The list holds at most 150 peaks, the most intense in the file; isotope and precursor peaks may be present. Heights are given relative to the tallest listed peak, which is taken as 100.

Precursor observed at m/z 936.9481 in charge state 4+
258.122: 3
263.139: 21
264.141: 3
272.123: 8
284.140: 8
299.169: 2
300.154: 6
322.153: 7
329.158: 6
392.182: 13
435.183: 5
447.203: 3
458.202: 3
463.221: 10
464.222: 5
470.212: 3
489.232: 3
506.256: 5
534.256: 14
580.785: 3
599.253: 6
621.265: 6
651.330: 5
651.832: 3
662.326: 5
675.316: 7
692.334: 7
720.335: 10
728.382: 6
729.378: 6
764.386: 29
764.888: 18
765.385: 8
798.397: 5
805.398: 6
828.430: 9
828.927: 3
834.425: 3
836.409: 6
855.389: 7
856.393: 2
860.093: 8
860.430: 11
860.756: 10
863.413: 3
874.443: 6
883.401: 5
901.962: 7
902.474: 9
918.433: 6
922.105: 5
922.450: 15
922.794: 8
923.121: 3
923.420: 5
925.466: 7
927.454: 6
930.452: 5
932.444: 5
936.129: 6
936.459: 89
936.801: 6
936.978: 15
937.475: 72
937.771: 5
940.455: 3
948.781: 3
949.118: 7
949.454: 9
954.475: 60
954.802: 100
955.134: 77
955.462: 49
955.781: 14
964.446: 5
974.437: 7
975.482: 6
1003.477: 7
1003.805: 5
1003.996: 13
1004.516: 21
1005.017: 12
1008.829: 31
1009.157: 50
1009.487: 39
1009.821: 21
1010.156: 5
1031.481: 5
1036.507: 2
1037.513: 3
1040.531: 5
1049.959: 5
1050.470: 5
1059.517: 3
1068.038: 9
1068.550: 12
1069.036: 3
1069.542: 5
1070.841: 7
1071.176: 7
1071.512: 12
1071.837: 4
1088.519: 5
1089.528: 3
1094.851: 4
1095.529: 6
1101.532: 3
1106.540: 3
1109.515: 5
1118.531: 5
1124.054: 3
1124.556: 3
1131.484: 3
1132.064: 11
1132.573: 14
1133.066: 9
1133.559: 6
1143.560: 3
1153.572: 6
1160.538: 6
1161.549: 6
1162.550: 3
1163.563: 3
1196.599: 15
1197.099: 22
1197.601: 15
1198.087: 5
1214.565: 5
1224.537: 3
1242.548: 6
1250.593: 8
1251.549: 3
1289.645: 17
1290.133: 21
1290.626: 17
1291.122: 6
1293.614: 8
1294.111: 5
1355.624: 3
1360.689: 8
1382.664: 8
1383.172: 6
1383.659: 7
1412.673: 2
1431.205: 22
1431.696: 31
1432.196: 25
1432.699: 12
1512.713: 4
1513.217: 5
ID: YVEAAWYPWWEQQGFFKPEYGRPNVSAANPR isolated at M+1 [0.90]
Mods: none | Share of listed intensity explained: 57% | Protein match: Valine--tRNA ligase (VARS1, P26640) | Protein's organism: Homo sapiens | Order taken from the database: Y1-V2, G14-F15, F16-K17, P18-E19, Y20-R22, N24-R31
What each peak is: 828.430 [y8]; 651.330 [y12^2]; 764.386 [y14^2]; 901.962 [y16^2]; 1003.996 [y18^2]; 1068.038 [y19^2]; 1132.064 [y20^2]; 1196.599 [y21^2]; 1289.645 [y22^2]; 860.093 [y22^3]; 1382.664 [y23^2]; 922.105 [y23^3]; 1431.205 [y24^2]; 954.475 [y24^3]; 1512.713 [y25^2]; 1008.829 [y25^3]; 1070.841 [y26^3]; 263.139 [b2]; 392.182 [b3]; 463.221 [b4]; 534.256 [b5]; 720.335 [b6]; 883.401 [b7]; 940.455 [b22^3]; 1059.517 [y19-17^2]; 932.444 [prec-17^4]; 258.122 [int AW]; 272.123 [int EAA]; 284.140 [int PW]; 300.154 [int VEA]; 329.158 [int AAW]; 447.203 [int WYP]; 458.202 [int EAAW]; 264.141 [b2 isotope]; 464.222 [b4 isotope]; 651.832 [y12^2 isotope]; 764.888 [y14^2 isotope]; 765.385 [y14^2 2nd isotope]; 860.430 [y22^3 isotope]; 954.802 [y24^3 isotope]; 955.134 [y24^3 2nd isotope]; 955.462 [y24^3 3rd isotope]; 1009.157 [y25^3 isotope]; 1009.487 [y25^3 2nd isotope]; 1009.821 [y25^3 3rd isotope]; 1071.176 [y26^3 isotope]; 1071.512 [y26^3 2nd isotope]; 1071.837 [y26^3 3rd isotope]; 1132.573 [y20^2 isotope]; 1133.066 [y20^2 2nd isotope]; 1133.559 [y20^2 3rd isotope]; 1197.099 [y21^2 isotope]; 1197.601 [y21^2 2nd isotope]; 1383.172 [y23^2 isotope]; 1431.696 [y24^2 isotope]; 1432.196 [y24^2 2nd isotope]; 1432.699 [y24^2 3rd isotope]; 1513.217 [y25^2 isotope]

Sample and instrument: The sample is from Homo sapiens. Proteins were cut into peptides with trypsin. MS2 fragmentation method: HCD.